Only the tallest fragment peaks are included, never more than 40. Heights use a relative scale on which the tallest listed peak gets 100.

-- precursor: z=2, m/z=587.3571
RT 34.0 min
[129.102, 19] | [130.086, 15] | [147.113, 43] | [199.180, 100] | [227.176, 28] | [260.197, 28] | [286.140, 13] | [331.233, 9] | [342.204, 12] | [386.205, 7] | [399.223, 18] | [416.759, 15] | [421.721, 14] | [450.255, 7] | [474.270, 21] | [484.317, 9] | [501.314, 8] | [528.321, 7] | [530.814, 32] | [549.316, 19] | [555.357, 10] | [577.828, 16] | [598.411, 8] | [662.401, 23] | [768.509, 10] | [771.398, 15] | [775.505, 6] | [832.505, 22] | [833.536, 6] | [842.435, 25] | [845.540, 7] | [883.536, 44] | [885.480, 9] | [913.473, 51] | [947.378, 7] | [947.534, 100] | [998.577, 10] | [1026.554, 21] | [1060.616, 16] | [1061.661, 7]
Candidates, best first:
1. IIDGLLVM(+15.99)RK, secure, 99%
Mods: oxidation on M8
Calculated monoisotopic mass: 1172.6951 Da
Error: +3.9 ppm
Bonds covered: 7 of 9
From protein: Peptidyl-prolyl cis-trans isomerase H (PPIH, O43447)
Order not fixed by the main ion series: V7-R9
Fragment assignments:
147.113 → y1
549.316 → y4
662.401 → y5
832.505 → y7
416.759 → y7^2+
947.534 → y8
474.270 → y8^2+
1060.616 → y9
530.814 → y9^2+
227.176 → b2
342.204 → b3
399.223 → b4
129.102 → y1-H2O
130.086 → y1-NH3
768.509 → y7-CH4SO
883.536 → y8-CH4SO
199.180 → a2
555.357 → parent-CH4SO^2+
286.140 → int. IDG

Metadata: Organism(s): Homo sapiens. Protein cleavage by trypsin. The technique used to fragment the peptides was HCD.